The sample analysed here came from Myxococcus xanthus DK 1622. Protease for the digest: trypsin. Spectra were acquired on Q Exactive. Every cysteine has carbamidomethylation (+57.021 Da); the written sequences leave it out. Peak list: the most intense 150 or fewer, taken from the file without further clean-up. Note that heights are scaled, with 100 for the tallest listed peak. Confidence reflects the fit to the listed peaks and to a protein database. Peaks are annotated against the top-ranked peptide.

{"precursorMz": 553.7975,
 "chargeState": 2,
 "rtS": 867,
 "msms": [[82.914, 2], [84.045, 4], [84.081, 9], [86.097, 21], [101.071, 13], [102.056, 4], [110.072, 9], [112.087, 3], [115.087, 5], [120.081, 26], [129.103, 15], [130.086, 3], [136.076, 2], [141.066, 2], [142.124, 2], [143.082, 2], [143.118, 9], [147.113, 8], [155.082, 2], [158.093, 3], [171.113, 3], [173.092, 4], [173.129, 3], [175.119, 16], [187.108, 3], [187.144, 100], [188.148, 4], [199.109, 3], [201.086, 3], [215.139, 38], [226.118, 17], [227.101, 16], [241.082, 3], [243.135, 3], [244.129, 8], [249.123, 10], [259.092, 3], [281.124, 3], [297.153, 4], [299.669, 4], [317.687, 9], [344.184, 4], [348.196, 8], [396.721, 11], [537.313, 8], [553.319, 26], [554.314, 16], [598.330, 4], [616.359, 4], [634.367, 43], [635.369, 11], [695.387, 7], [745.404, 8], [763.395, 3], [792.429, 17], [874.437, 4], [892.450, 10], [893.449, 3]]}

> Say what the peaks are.
imm E-H2O at 84.045, imm K-NH3 at 84.081, imm L/I at 86.097, imm E at 102.056, imm H at 110.072, y1-H2O at 129.103, y1-NH3 at 130.086, y1 at 147.113, internal-PG at 155.082, a2 at 187.144, a2 isotope at 188.148, internal-EP-CO at 199.109, b2 at 215.139, internal-EP at 227.101, internal-EE-H2O at 241.082, internal-LE at 243.135, internal-EE at 259.092, y6^2+ at 317.687, b3 at 344.184, y5 at 537.313, y6 at 634.367, y6 isotope at 635.369, y7-H2O at 745.404, y8-H2O at 874.437, y8 at 892.450, y8 isotope at 893.449

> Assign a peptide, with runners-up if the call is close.
TLEEPPGHVK 0.99